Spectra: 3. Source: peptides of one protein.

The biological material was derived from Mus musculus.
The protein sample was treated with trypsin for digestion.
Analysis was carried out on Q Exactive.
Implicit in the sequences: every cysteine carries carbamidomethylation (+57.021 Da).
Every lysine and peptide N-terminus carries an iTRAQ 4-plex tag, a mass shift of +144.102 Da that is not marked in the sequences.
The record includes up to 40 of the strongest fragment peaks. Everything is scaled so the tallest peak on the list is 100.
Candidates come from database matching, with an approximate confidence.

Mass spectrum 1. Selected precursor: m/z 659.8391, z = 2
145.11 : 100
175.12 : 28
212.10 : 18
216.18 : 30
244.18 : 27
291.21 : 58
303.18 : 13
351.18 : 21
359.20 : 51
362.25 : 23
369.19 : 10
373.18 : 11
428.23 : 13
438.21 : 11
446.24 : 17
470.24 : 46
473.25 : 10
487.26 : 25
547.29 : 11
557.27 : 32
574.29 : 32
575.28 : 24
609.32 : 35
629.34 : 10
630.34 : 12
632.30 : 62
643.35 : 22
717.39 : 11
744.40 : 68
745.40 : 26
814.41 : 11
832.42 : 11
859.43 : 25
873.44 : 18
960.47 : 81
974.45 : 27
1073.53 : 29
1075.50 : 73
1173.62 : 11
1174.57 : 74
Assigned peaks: 487.26 -> y4, 574.29 -> y5, 744.40 -> y7, 873.44 -> y8, 960.47 -> y9, 1075.50 -> y10, 244.18 -> b1, 359.20 -> b2, 446.24 -> b3, 575.28 -> b4, 632.30 -> b5, 832.42 -> b7, 373.18 -> y3-NH3, 470.24 -> y4-NH3, 428.23 -> b3-H2O, 557.27 -> b4-H2O, 814.41 -> b7-H2O, 216.18 -> a1, 547.29 -> a4, 212.10 -> int(PN), 145.11 -> tag ion
Plausible peptides:
1) VDSEGISPNRT - secure

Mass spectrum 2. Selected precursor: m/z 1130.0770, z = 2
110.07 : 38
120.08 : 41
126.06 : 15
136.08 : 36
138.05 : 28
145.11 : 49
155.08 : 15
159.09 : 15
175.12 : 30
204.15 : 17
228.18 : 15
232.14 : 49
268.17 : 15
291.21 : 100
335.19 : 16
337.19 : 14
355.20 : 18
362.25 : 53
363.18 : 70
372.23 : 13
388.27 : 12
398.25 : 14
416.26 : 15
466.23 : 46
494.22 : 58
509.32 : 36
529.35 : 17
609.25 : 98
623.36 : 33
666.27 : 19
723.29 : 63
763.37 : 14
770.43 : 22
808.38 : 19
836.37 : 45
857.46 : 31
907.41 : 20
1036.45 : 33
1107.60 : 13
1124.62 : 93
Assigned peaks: 291.21 -> y1, 362.25 -> y2, 509.32 -> y3, 623.36 -> y4, 770.43 -> y5, 857.46 -> y6, 1124.62 -> y9, 232.14 -> b1, 363.18 -> b2, 494.22 -> b3, 609.25 -> b4, 666.27 -> b5, 723.29 -> b6, 836.37 -> b7, 907.41 -> b8, 1036.45 -> b9, 1107.60 -> y9-NH3, 204.15 -> a1, 335.19 -> a2, 466.23 -> a3, 808.38 -> a7, 155.08 -> int(PG), 268.17 -> int(PGL), 355.20 -> int(PGLS), 120.08 -> immonium F, 145.11 -> tag ion
Plausible peptides:
1) SMMN[Deamidated]GGLAEVPGLSFNFAK - secure

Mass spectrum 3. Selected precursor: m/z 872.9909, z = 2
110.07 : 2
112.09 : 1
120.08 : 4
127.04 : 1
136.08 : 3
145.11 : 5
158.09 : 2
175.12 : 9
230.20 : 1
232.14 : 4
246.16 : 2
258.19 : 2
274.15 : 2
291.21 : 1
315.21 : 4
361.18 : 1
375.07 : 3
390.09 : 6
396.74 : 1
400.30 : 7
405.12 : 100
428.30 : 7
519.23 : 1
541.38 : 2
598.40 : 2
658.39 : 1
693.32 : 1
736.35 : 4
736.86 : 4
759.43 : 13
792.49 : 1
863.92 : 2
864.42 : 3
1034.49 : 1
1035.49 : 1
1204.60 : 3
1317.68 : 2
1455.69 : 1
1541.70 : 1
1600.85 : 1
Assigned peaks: 175.12 -> y1, 232.14 -> y2, 361.18 -> y3, 658.39 -> y6, 759.43 -> y7, 1034.49 -> y9, 1204.60 -> y11, 1317.68 -> y12, 258.19 -> b1, 315.21 -> b2, 428.30 -> b3, 541.38 -> b4, 598.40 -> b5, 158.09 -> y1-NH3, 230.20 -> a1, 400.30 -> a3, 112.09 -> immonium R-NH3, 145.11 -> tag ion, 1035.49 -> y9 iso1
Plausible peptides:
1) LGILGLCN[Deamidated]TLAIEGR - secure

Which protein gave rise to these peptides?
Peroxisomal multifunctional enzyme type 2 (Hsd17b4, P51660).

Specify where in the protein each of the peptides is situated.
LGILGLCNTLAIEGR (169-183), VDSEGISPNRT (302-312), SMMNGGLAEVPGLSFNFAK (384-402).

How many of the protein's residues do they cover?
6% of the sequence (45 out of 735 residues).